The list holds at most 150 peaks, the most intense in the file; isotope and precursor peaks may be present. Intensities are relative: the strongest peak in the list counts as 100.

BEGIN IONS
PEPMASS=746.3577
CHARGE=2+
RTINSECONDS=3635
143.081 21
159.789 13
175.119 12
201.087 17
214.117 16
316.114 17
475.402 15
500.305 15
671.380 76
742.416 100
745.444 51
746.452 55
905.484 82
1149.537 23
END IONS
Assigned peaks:
mz,ion
175.119,y(1)
671.380,y(7)
742.416,y(8)
905.484,y(9)
1149.537,y(11)
143.081,b(2)
214.117,b(3)
201.087,AE internal
316.114,AED internal
Interpretation: AAAEDEYAATGGPLR
Certainty: 99%
Modified residues: none | Formula: C63H98N18O24 | Backbone bonds with an ion: 7 of 14 | Precursor neutral mass: 1490.701 Da | Residues the ladder does not order: D5-E6, A9-L14

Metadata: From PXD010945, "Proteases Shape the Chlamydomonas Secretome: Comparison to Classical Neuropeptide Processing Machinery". The sample was sourced from Chlamydomonas reinhardtii. Digested with trypsin. These spectra were measured on Orbitrap Fusion.